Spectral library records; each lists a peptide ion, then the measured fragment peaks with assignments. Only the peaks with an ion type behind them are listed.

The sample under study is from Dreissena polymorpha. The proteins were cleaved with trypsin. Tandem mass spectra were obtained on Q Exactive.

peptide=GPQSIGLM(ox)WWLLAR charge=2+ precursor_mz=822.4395
127.087 374 "a2"
155.081 177 "b2"
159.091 68 "immonium W"
175.119 418 "y1"
246.155 144 "y2"
255.145 42 "a3"
283.139 168 "b3"
352.162 228 "b4-H2O"
359.240 126 "y3"
370.172 161 "b4"
465.243 59 "b5-H2O"
472.325 71 "y4"
658.408 67 "y5"
844.479 175 "y6"
927.517 175 "y7-CH4SO"
991.526 49 "y7"
1040.603 167 "y8-CH4SO"
1097.626 1000 "y9-CH4SO"
1161.626 404 "y9"
1210.716 220 "y10-CH4SO"
1274.704 62 "y10"
1297.748 245 "y11-CH4SO"
1361.750 58 "y11"
1362.756 72 "y11 13C"
1425.807 49 "y12-CH4SO"
Confidence in the match: near certain, 99%

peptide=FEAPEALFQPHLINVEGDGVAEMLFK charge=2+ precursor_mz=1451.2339
201.086 67 "internal EA"
227.102 174 "internal PE"
228.133 51 "internal IN"
235.118 89 "internal PH"
245.133 51 "internal ML"
276.133 45 "internal FQ"
277.118 234 "b2"
294.181 383 "y2"
298.139 576 "internal EAP"
332.126 58 "internal AEM"
348.156 142 "b3"
369.176 145 "internal APEA"
407.265 274 "y3"
411.224 247 "internal PEAL"
445.210 49 "b4"
538.307 341 "y4"
556.243 76 "b5-H2O"
558.293 196 "internal PEALF"
574.251 73 "b5"
575.330 127 "internal PHLIN"
645.285 193 "b6"
667.350 211 "y5"
686.352 204 "internal PEALFQ"
738.388 312 "y6"
758.378 266 "b7"
877.437 51 "y8-NH3"
894.476 549 "y8"
905.449 267 "b8"
934.980 69 "y17++"
990.493 56 "y18-NH3++"
1009.499 87 "y9"
1033.512 259 "b9"
1066.525 317 "y10"
1195.569 214 "y11"
1267.618 193 "b11"
1294.621 153 "y12"
1352.704 140 "a12"
1380.697 208 "b12"
1408.682 474 "y13"
1442.713 81 "p-NH3++"
1493.763 231 "b13"
1521.748 258 "y14"
1607.805 74 "b14"
1634.831 210 "y15"
1706.872 78 "b15"
1771.910 72 "y16"
1835.900 78 "b16"
1850.924 146 "y17-H2O"
1851.956 185 "y17-NH3"
1868.970 1000 "y17"
1979.991 141 "y18-NH3"
2007.974 162 "b18"
2144.085 172 "y19"
Confidence in the match: near certain, 99%

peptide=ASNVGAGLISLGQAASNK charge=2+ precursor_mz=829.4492
129.102 296 "y1-H2O"
130.086 121 "y1-NH3"
147.112 145 "y1"
159.076 61 "b2"
173.129 48 "internal IS-CO"
186.087 54 "internal GQ"
186.123 240 "internal NV-CO"
201.124 41 "internal IS"
202.081 75 "internal SN"
214.119 160 "internal NV"
242.149 52 "internal AGL"
245.126 45 "a3"
255.109 196 "b3-H2O"
257.125 143 "internal GQA"
261.156 116 "y2"
273.119 670 "b3"
299.172 74 "internal LGQ"
328.161 43 "internal GQAA"
344.195 313 "a4"
348.187 310 "y3"
372.190 83 "b4"
401.216 43 "y4-H2O"
412.188 81 "b5-NH3"
419.225 292 "y4"
472.254 56 "y5-H2O"
483.220 160 "b6-NH3"
490.264 360 "y5"
540.243 75 "b7-NH3"
618.322 165 "y6"
652.348 42 "b8-H2O"
653.327 205 "b8-NH3"
670.351 66 "b8"
675.342 677 "y7"
788.430 335 "y8"
858.424 49 "y9-NH3"
875.456 1000 "y9"
988.540 714 "y10"
1101.616 207 "y11"
1158.652 666 "y12"
1229.687 298 "y13"
1286.711 981 "y14"
1385.765 73 "y15"
Confidence in the match: near certain, 99%

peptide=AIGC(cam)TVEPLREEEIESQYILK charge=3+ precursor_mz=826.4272
185.129 763 "b2"
187.144 70 "y3++"
214.156 51 "a3"
242.149 220 "b3"
260.197 540 "y2"
301.096 213 "internal GC(cam)T-H2O"
319.108 86 "internal GC(cam)T"
373.279 223 "y3"
379.162 72 "internal SQY"
492.248 53 "internal SQYI"
536.345 210 "y4"
751.443 291 "y6"
873.968 786 "y14++"
880.473 255 "y7"
938.488 495 "y15++"
988.030 293 "y16++"
988.529 563 "y16++ 13C"
993.570 83 "y8"
1038.551 523 "y17++"
1118.566 91 "y18++"
1122.604 83 "y9"
1138.573 209 "y19-NH3++"
1147.076 1000 "y19++"
1729.907 83 "y14-NH3"
Confidence in the match: near certain, 99%